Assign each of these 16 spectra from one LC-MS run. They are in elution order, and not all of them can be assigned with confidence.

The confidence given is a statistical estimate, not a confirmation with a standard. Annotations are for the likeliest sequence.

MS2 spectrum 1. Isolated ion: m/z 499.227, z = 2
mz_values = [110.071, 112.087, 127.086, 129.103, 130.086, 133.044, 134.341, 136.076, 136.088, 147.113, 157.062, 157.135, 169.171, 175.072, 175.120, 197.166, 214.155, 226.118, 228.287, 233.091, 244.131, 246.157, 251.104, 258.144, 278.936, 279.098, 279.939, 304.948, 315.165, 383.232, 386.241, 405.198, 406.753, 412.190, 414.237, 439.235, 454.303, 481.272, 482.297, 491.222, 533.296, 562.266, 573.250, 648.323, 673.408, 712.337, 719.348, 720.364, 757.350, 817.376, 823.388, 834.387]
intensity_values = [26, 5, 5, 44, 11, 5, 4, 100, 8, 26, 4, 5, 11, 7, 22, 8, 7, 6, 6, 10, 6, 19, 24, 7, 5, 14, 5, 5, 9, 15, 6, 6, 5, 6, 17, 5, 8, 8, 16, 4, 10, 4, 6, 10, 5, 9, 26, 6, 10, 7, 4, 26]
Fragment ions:
ion	m/z
y1-H2O	129.103
y1-NH3	130.086
immonium Y	136.076
y1	147.113
int. DK	244.131
a2	251.104
y2-H2O	258.144
b2	279.098
int. ADK	315.165
y3	405.198
y4	533.296
y5	648.323
y6	719.348
y7	834.387
Likeliest peptide: YDADKEEK
Confidence: high

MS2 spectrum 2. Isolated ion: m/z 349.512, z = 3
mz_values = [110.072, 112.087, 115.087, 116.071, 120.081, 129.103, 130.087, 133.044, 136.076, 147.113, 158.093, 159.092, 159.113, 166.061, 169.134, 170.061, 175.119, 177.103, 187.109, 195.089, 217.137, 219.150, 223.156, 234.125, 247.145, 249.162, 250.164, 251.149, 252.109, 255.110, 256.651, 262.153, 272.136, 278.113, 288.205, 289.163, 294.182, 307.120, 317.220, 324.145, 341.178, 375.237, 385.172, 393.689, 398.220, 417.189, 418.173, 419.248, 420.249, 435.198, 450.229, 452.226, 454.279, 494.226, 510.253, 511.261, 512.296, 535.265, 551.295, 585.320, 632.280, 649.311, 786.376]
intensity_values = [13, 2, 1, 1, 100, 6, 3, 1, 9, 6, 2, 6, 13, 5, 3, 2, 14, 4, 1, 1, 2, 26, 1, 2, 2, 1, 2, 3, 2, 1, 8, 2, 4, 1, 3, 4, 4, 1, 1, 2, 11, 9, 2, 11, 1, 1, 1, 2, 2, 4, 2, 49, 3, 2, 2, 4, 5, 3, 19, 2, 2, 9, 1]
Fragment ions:
ion	m/z
immonium H	110.072
immonium R-NH3	112.087
immonium F	120.081
immonium C(cam)	133.044
y1-NH3	158.093
y1	175.119
int. IH-CO	223.156
int. IH	251.149
int. HN	252.109
y2	288.205
y3	375.237
y6-NH3²⁺	385.172
y6²⁺	393.689
b3	398.220
y7²⁺	450.229
y4	535.265
y5-NH3	632.280
y5	649.311
y6	786.376
Likeliest peptide: FIHNC(+57.02)SLR
Confidence: high

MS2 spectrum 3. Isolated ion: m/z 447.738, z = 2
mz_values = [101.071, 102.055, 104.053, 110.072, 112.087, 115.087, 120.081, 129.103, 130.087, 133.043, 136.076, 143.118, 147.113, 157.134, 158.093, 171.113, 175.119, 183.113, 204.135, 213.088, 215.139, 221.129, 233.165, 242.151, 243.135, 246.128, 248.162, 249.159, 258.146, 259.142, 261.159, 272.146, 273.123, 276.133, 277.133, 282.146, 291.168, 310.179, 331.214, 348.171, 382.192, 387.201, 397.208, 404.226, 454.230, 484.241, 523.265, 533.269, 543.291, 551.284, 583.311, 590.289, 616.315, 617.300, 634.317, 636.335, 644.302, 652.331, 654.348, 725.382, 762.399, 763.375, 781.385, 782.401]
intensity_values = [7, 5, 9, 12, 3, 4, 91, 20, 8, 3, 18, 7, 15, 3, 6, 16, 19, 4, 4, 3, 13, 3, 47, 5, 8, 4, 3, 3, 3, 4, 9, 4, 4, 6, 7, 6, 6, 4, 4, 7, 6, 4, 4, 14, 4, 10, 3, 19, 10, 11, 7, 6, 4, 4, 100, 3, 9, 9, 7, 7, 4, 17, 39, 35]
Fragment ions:
ion	m/z
immonium Q	101.071
immonium E	102.055
immonium R-NH3	112.087
immonium F	120.081
y1-NH3	158.093
y1	175.119
a2	233.165
y2-NH3	259.142
b2	261.159
y6-H2O²⁺	382.192
y3-NH3	387.201
y3	404.226
y4	533.269
y5	634.317
y6-H2O	763.375
y6	781.385
Likeliest peptide: LFTEQTR
Confidence: fairly high

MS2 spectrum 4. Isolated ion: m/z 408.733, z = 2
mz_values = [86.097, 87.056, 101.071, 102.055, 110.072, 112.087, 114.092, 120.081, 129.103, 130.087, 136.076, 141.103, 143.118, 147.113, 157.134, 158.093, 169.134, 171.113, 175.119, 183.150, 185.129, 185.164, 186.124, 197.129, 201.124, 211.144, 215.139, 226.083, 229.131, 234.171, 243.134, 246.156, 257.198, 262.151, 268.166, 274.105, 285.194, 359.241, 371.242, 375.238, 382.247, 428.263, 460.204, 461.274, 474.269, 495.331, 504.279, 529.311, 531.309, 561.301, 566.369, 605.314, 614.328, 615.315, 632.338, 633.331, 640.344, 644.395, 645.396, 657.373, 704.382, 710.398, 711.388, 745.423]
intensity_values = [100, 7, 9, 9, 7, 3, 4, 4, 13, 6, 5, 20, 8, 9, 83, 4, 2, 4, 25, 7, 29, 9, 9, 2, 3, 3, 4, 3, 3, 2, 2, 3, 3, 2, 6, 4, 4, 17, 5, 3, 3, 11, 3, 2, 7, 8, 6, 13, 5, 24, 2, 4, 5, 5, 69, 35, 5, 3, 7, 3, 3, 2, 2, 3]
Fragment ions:
ion	m/z
immonium L/I	86.097
immonium R-NH3	112.087
a2	157.134
y1-NH3	158.093
y1	175.119
b2	185.129
y2-NH3	229.131
y2	246.156
int. ASD	274.105
y3	359.241
y4	474.269
y5	561.301
y6-H2O	614.328
y6-NH3	615.315
y6	632.338
y7	745.423
Likeliest peptide: ALASDIAR
Confidence: high

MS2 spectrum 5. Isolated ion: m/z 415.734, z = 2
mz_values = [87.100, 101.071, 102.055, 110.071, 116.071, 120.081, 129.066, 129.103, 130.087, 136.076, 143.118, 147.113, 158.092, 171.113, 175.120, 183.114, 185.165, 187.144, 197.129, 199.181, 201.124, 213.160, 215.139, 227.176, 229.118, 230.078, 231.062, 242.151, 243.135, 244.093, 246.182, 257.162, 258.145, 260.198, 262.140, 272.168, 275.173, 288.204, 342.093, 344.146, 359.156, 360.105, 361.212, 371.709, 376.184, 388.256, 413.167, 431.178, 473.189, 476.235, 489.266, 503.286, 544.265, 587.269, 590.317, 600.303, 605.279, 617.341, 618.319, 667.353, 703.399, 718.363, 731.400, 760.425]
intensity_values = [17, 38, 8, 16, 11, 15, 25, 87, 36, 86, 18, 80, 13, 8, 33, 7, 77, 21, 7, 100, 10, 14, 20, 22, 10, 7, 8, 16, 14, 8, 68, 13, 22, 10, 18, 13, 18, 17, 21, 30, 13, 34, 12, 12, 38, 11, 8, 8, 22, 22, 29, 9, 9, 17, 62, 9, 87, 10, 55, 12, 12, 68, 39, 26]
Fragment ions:
ion	m/z
immonium Q	101.071
y1-H2O	129.103
y1-NH3	130.087
y1	147.113
a2	185.165
b2	213.160
y4-H2O²⁺	243.135
y2-H2O	257.162
y2-NH3	258.145
y2	275.173
int. LDD	344.146
y3	388.256
y4	503.286
y5-H2O	600.303
y5	618.319
y6	731.400
Likeliest peptide: VLDDLQK
Confidence: high

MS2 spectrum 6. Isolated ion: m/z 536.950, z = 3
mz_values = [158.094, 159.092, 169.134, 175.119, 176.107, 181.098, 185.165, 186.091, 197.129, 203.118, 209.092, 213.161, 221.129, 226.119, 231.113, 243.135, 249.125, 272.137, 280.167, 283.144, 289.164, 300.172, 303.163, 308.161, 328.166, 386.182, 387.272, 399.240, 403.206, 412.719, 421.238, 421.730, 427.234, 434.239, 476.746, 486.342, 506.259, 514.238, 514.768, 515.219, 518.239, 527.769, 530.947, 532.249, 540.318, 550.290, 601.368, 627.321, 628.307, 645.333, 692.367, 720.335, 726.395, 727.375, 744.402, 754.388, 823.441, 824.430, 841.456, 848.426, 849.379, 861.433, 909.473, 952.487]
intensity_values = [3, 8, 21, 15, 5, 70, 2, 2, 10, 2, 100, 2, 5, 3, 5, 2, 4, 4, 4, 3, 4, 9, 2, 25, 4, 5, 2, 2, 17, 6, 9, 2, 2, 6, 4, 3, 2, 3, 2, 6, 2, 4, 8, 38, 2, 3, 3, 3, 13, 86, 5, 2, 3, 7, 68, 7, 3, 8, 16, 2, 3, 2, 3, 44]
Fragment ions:
ion	m/z
y1-NH3	158.094
y1	175.119
b2-NH3	209.092
b2	226.119
y3	387.272
y4	486.342
precursor-H2O³⁺	530.947
y5	601.368
y12²⁺	692.367
b6-NH3	720.335
b7-NH3	849.379
Likeliest peptide: QPPREEEAADVVLR
Confidence: low

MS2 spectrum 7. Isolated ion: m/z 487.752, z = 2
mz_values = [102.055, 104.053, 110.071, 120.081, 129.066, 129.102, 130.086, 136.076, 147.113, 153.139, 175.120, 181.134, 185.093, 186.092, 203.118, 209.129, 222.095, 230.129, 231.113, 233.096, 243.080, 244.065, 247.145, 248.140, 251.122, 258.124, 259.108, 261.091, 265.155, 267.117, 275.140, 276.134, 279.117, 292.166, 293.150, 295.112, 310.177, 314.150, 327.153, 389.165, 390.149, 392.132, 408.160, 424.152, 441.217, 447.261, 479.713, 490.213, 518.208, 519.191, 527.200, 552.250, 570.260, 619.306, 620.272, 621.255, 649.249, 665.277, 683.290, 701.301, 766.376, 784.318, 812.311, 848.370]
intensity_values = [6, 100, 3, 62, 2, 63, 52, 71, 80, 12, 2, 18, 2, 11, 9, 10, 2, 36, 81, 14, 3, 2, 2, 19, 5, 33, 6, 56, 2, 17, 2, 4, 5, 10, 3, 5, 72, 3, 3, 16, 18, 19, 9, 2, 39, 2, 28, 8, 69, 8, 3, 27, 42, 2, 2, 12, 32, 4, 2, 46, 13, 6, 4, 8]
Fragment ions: -
Likeliest peptide: none found

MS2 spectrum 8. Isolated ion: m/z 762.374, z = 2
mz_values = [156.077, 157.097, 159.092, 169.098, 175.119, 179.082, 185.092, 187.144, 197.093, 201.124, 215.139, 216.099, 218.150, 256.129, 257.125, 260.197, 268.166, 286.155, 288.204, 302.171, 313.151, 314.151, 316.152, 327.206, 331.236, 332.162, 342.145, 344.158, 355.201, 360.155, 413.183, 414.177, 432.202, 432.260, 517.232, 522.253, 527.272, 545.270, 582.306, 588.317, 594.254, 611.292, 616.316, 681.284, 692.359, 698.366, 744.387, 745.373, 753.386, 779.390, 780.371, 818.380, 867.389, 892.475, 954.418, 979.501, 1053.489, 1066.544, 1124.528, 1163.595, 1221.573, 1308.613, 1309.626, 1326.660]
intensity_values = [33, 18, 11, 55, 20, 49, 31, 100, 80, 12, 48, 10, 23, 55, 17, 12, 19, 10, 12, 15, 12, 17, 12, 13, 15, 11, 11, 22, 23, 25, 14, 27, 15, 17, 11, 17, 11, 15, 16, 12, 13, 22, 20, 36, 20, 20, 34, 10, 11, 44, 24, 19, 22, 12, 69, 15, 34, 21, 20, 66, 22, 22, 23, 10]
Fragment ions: -
Likeliest peptide: unidentified

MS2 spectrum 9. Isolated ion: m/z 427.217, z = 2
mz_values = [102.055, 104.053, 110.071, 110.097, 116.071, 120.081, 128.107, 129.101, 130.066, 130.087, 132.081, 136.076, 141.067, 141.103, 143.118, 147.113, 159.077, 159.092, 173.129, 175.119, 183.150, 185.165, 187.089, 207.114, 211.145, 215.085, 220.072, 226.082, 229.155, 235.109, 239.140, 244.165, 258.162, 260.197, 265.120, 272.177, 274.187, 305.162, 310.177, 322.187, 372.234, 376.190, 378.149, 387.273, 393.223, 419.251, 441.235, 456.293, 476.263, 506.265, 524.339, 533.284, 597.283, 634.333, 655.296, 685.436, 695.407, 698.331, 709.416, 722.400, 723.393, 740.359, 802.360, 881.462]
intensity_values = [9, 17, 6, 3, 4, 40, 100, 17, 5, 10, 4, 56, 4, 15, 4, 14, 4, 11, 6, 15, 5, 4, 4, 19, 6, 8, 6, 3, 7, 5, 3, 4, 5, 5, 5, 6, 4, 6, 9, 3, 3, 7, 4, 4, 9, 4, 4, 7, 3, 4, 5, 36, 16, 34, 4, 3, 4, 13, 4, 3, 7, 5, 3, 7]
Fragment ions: -
Likeliest peptide: no peptide assigned

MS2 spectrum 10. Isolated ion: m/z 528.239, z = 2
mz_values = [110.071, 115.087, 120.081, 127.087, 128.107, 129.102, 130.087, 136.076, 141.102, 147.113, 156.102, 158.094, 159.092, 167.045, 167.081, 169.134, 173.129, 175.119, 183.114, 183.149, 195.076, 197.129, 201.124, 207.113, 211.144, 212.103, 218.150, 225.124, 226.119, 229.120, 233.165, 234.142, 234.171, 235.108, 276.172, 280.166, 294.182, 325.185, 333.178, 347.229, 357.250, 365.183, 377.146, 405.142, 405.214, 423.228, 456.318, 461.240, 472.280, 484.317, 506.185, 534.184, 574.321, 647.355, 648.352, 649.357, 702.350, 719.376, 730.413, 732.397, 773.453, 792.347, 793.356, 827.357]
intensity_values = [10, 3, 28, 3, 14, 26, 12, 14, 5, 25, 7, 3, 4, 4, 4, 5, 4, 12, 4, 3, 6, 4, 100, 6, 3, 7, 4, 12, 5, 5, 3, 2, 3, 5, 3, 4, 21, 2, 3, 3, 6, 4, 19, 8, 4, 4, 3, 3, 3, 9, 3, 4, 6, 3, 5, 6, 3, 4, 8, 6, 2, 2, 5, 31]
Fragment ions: -
Likeliest peptide: unknown

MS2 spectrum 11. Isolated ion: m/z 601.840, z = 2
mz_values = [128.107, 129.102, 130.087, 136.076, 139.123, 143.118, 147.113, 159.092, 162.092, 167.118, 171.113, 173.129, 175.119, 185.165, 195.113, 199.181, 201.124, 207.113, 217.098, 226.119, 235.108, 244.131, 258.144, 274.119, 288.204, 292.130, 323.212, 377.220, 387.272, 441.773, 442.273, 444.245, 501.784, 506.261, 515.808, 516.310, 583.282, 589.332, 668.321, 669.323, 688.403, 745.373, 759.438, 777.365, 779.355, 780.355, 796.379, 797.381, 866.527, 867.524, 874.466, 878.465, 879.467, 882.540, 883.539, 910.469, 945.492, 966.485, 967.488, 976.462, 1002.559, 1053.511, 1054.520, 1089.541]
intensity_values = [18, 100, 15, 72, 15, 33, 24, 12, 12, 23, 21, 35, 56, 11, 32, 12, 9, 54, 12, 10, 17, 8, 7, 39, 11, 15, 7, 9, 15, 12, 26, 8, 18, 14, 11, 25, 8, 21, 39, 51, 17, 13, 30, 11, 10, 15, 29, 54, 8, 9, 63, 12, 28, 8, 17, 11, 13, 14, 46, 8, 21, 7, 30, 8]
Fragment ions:
ion	m/z
a2	173.129
y1	175.119
b2	201.124
b5²⁺	258.144
b4	444.245
y9²⁺	501.784
y5	589.332
y6	688.403
y7	759.438
y8	874.466
y9	1002.559
Likeliest peptide: SLKDAVTALER
Confidence: fairly high

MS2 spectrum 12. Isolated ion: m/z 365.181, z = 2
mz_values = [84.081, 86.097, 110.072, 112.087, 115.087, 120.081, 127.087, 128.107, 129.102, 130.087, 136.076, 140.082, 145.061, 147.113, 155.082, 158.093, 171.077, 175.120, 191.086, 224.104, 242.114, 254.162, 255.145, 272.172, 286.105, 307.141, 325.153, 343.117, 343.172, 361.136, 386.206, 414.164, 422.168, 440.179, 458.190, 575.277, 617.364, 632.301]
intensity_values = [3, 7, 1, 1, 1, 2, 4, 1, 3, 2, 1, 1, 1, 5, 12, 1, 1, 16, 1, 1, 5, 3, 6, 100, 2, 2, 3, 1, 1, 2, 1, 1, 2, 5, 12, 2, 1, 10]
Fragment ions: -
Likeliest peptide: unknown

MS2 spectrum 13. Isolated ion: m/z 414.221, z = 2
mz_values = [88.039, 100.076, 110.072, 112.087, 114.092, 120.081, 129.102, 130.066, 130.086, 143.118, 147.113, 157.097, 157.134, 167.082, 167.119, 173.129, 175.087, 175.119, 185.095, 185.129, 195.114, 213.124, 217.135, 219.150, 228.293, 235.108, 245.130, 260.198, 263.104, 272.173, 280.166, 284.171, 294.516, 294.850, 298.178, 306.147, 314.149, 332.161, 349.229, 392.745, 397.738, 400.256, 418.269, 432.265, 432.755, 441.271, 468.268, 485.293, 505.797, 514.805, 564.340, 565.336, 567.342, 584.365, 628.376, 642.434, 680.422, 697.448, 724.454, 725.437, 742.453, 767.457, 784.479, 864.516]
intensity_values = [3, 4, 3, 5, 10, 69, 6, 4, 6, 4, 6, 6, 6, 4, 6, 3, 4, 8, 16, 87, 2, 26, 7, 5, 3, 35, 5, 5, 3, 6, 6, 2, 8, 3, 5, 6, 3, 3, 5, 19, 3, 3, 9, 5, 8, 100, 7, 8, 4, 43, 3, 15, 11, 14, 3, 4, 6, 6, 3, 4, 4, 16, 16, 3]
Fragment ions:
ion	m/z
a1	88.039
immonium F	120.081
y1-H2O	129.102
y1-NH3	130.086
y1	147.113
a2	235.108
y2	260.198
b2	263.104
int. FGT	306.147
y4-H2O	400.256
y4	418.269
y5	565.336
Likeliest peptide: DFFGTIK
Confidence: medium

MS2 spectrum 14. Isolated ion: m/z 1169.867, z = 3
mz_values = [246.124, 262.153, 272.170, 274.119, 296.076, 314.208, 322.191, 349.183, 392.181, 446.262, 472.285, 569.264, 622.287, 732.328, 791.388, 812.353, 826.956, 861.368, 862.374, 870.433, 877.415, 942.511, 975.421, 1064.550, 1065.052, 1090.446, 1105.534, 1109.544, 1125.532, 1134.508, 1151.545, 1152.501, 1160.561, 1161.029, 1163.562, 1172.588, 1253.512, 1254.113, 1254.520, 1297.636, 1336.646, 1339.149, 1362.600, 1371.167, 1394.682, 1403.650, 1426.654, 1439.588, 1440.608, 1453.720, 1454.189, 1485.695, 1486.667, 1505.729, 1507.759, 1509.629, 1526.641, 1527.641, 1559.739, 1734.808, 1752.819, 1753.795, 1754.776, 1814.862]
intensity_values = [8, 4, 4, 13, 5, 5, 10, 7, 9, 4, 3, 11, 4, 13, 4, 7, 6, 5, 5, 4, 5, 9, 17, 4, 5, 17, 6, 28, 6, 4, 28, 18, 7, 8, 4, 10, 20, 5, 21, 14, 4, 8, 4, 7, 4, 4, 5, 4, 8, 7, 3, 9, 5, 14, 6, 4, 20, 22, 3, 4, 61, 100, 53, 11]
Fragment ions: -
Likeliest peptide: unassigned

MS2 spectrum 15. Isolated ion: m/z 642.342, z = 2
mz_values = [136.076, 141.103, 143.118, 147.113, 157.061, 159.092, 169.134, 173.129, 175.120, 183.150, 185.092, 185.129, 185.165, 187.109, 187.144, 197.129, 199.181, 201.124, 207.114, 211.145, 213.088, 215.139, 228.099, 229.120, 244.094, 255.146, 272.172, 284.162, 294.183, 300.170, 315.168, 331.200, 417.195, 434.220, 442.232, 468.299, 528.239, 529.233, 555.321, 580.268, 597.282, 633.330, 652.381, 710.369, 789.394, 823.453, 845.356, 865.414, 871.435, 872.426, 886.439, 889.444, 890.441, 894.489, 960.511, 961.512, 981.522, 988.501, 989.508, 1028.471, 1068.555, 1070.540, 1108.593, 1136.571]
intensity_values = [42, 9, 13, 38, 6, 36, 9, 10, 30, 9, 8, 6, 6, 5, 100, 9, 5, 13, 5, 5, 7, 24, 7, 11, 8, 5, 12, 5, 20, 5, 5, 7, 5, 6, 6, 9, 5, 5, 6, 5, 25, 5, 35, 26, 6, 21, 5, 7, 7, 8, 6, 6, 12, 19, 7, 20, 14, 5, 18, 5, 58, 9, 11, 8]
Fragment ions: -
Likeliest peptide: not identified
Some peaks fit a peptide that may have been co-isolated: TLSSALLYMQR, charge 2, m/z 641.85; its peaks: y1 175.120, b2 215.139, y3 434.220, y4 597.282, y5 710.369, y6 823.453, y7 894.489, y8 981.522, y9 1068.555

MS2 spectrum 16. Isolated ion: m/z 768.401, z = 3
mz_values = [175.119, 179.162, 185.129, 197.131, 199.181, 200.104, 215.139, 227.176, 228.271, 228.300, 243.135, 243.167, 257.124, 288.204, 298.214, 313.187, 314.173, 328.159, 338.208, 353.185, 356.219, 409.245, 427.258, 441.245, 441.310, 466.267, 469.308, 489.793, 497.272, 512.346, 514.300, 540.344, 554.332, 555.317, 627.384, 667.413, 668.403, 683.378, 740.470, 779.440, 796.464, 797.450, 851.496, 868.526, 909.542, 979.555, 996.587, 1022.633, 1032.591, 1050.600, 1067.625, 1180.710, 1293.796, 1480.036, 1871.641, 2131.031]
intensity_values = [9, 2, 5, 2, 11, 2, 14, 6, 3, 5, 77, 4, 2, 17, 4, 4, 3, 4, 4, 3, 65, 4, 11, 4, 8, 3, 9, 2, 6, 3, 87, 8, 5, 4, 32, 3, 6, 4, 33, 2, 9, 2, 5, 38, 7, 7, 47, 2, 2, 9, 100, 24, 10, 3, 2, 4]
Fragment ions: -
Likeliest peptide: no peptide assigned
Some peaks fit a peptide that may have been co-isolated: LELIAQQLLPEIR, charge 2, m/z 768.46; its peaks: y1 175.119, b2 243.135, y2 288.204, b3 356.219, y4 514.300, y5 627.384, y6 740.470, y7 868.526, b8 909.542, y8 996.587, y9 1067.625, y10 1180.710, y11 1293.796

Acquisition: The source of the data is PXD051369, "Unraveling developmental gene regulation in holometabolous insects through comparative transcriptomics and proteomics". Biological source: Bombyx mori. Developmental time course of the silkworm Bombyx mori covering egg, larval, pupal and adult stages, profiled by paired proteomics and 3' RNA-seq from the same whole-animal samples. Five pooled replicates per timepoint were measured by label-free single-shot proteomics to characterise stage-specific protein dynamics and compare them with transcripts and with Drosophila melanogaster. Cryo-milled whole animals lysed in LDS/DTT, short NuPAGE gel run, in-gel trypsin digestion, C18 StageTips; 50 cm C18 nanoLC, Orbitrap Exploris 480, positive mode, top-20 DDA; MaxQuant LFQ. Recorded for this sample: material: whole animal; time: pupa, day 3 post-pupation; stage: pupa. Digest: trypsin. Instrument: Orbitrap Exploris 480; fragmentation: HCD.